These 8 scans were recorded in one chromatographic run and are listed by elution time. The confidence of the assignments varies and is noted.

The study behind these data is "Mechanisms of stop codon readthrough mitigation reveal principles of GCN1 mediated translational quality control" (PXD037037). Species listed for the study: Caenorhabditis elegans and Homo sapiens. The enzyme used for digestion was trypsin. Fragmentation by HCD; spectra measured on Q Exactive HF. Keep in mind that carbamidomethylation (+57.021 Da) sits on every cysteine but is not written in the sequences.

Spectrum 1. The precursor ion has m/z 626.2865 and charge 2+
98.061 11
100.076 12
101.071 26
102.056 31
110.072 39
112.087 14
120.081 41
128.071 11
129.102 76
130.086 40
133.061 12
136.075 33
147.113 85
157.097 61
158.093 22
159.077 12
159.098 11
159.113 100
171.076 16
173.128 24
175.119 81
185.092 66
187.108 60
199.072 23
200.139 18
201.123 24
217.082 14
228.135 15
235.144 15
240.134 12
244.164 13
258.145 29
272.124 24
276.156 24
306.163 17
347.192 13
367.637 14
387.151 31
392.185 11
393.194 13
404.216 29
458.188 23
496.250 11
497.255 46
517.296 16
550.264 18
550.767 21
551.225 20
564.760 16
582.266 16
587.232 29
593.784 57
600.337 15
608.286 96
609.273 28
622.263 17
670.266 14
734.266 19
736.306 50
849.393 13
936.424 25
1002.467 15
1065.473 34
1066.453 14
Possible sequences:
1. SVESINASCQ(deam)R - very strong
Chemical formula: C48H82N16O21S; Explained intensity: 25%; Residues whose order the peaks leave open: S1-V2, S8-Q10
Peaks accounted for:
- imm E, 102.056
- imm R-NH3, 112.087
- y1-NH3, 158.093
- a2, 159.113
- y1, 175.119
- b2, 187.108
- y4, 551.225
- y5, 622.263
- y6, 736.306
- y7, 849.393
- y8, 936.424
- y9, 1065.473

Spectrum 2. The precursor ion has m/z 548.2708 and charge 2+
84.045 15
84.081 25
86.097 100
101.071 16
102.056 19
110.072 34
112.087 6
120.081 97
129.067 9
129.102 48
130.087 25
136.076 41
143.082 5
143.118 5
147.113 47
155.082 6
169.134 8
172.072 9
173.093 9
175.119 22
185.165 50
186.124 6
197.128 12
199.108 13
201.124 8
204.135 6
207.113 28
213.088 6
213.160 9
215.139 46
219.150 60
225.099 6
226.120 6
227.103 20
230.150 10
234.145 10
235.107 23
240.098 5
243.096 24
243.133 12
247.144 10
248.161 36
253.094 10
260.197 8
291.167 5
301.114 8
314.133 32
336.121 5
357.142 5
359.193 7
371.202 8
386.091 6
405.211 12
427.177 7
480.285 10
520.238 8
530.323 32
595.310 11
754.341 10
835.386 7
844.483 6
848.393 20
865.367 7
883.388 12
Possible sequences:
1. FVFDNTHSK isolated at M+1 - weak
Peaks accounted for:
- imm K-NH3, 84.081
- imm H, 110.072
- imm F, 120.081
- y1-H2O, 129.102
- y1-NH3, 130.087
- y1, 147.113
- a2, 219.150
- y2, 234.145
- b2, 247.144
- y3, 371.202
- y7, 848.393

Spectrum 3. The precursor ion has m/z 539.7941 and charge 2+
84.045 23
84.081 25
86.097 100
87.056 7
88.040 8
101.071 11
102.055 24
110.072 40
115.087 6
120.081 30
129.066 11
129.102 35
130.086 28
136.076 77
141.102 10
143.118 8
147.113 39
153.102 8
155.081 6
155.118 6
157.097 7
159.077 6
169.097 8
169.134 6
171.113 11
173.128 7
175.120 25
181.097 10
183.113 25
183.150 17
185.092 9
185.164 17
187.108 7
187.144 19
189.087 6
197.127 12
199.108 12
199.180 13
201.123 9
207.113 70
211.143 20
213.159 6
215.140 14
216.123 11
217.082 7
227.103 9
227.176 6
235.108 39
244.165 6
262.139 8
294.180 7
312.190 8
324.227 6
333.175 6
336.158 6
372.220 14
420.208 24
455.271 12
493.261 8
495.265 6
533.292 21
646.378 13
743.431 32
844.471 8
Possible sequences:
1. AYTPLISADK - very strong
Chemical formula: C49H79N11O16; Explained intensity: 65%; Residues whose order the peaks leave open: A1-Y2
Peaks accounted for:
- imm K-NH3, 84.081
- imm L/I, 86.097
- imm D, 88.040
- y1-H2O, 129.102
- y1-NH3, 130.086
- imm Y, 136.076
- y1, 147.113
- internal-SA, 159.077
- internal-TP-CO, 171.113
- internal-IS-CO, 173.128
- internal-TP-H2O, 181.097
- internal-IS-H2O, 183.113
- internal-PL-CO, 183.150
- internal-TP, 199.108
- internal-LI-CO, 199.180
- internal-IS, 201.123
- a2, 207.113
- internal-PL, 211.143
- internal-LI, 227.176
- b2, 235.108
- y2, 262.139
- internal-TPL-H2O, 294.180
- internal-TPL, 312.190
- internal-PLI, 324.227
- y3, 333.175
- b3, 336.158
- y7++, 372.220
- y4, 420.208
- y9-H2O++, 495.265
- y5, 533.292
- y6, 646.378
- y7, 743.431
- y8, 844.471

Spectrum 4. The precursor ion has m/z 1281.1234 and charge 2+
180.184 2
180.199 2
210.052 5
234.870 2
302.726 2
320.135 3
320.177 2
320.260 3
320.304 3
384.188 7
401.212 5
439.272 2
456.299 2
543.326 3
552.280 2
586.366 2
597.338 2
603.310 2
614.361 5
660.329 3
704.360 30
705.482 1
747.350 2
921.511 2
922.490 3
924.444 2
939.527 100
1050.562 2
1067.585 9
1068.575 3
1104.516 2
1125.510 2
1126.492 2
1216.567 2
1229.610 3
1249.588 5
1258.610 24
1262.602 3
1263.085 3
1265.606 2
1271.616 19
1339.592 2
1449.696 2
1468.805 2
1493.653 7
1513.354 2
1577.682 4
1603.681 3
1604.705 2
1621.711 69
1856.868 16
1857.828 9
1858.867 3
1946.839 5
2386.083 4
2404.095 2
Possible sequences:
1. RTVVSAPIDGAPGTATCSDTTTPER isolated at M+1 - strong
Chemical formula: C104H174N32O41S; Explained intensity: 74%; Residues whose order the peaks leave open: T2-V4, P7-D9, G10-A11, P12-G13, T14-D19, P23-E24
Peaks accounted for:
- y3-NH3, 384.188
- y3, 401.212
- b4-NH3, 439.272
- b4, 456.299
- b5, 543.326
- a6, 586.366
- b6-NH3, 597.338
- y5, 603.310
- b6, 614.361
- y6, 704.360
- b9-H2O, 921.511
- b9-NH3, 922.490
- b9, 939.527
- b11-NH3, 1050.562
- b11, 1067.585
- precursor-H2O++, 1271.616
- y12, 1339.592
- y14, 1493.653
- y16-H2O, 1603.681
- y16-NH3, 1604.705
- y16, 1621.711
- b19, 1856.868
- y19, 1946.839
- b24, 2386.083
- y24, 2404.095

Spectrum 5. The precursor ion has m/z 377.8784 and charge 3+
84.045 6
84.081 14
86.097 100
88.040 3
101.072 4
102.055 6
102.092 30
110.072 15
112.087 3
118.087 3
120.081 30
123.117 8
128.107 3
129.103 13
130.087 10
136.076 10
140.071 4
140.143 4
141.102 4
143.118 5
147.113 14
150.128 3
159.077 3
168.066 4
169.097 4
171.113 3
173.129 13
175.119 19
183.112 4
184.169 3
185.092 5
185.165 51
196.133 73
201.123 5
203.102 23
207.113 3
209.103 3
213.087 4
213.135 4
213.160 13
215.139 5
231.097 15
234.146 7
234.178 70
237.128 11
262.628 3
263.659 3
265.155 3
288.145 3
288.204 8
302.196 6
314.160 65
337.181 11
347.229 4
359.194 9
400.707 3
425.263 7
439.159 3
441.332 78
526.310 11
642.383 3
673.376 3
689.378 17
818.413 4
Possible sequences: not identified

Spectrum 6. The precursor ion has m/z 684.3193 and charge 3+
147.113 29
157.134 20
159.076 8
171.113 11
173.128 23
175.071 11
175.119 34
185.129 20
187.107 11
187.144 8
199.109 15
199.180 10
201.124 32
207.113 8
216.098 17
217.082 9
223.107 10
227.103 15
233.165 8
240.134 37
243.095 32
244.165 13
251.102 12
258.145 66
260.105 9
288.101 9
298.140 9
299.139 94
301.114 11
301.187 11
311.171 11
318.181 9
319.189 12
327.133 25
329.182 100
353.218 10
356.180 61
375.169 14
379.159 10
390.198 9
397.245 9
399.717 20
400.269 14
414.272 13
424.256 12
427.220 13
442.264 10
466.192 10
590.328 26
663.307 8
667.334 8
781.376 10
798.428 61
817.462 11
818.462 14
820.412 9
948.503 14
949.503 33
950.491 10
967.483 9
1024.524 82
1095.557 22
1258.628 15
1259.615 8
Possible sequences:
1. YYYSSQYAPEPWDRPK isolated at M+1 - very strong
Chemical formula: C97H128N22O28; Explained intensity: 31%; Residues whose order the peaks leave open: Y3-Q6, P9-E10, P11-D13
Peaks accounted for:
- y1, 147.113
- y2, 244.165
- internal-APE, 298.140
- a2, 299.139
- b2, 327.133
- internal-SQY, 379.159
- y6++, 399.717
- y3, 400.269
- internal-YSSQ, 466.192
- y6, 798.428
- y8, 1024.524
- y9, 1095.557
- y10, 1258.628

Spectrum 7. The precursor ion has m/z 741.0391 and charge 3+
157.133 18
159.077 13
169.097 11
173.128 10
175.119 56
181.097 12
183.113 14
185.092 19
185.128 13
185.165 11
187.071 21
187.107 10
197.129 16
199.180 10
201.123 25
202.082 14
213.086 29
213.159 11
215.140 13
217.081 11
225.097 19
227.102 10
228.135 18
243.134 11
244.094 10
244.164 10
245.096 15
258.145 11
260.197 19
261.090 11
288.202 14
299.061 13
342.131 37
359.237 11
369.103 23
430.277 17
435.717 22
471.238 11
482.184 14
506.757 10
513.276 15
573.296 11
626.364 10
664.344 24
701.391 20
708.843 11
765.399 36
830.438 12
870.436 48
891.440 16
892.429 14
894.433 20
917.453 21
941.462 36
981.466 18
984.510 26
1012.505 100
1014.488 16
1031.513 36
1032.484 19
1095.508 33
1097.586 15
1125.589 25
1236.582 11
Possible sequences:
1. LRQDLEDAAINSETSM(ox)AALR isolated at M+1 - very strong
Chemical formula: C90H154N28O35S; Explained intensity: 61%; Residues whose order the peaks leave open: L1-D4, E6-D7, S15-M16
Peaks accounted for:
- internal-AI-CO, 157.133
- internal-DA-CO, 159.077
- y1, 175.119
- internal-AI, 185.128
- internal-DA, 187.071
- internal-NS, 202.082
- internal-LE-CO, 215.140
- internal-SE, 217.081
- internal-IN, 228.135
- internal-LE, 243.134
- internal-QD, 244.094
- y2, 288.202
- y3, 359.237
- y4, 430.277
- b7++, 435.717
- b8++, 471.238
- b9++, 506.757
- b4, 513.276
- b5, 626.364
- y6, 664.344
- y7-CH4SO, 701.391
- y7, 765.399
- y8-CH4SO, 830.438
- b7, 870.436
- y8, 894.433
- b8, 941.462
- y9, 981.466
- a9, 984.510
- b9, 1012.505
- b19-H2O++, 1014.488
- y10-CH4SO, 1031.513
- y10, 1095.508
- b10, 1125.589

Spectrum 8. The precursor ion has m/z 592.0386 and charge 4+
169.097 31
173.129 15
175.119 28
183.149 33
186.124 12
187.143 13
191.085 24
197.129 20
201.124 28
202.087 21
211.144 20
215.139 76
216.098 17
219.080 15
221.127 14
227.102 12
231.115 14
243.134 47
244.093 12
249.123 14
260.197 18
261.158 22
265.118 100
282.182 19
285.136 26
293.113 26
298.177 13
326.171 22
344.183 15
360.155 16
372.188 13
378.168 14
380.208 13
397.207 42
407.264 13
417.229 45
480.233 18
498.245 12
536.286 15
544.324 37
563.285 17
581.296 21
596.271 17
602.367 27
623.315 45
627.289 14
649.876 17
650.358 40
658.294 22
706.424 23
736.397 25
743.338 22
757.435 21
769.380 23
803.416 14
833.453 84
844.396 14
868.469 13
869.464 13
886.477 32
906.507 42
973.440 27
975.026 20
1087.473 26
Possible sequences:
1. YESDDLRWAENVENVHFLK isolated at M+1 - strong
Chemical formula: C106H154N28O34; Explained intensity: 17%; Residues whose order the peaks leave open: Y1-E2, S3-V12, N14-V15, L18-K19
Peaks accounted for:
- y2, 260.197
- a2, 265.118
- b2, 293.113
- y3, 407.264
- internal-NVHF, 498.245
- y4, 544.324
- y6, 757.435
- y7-H2O, 868.469
- y7, 886.477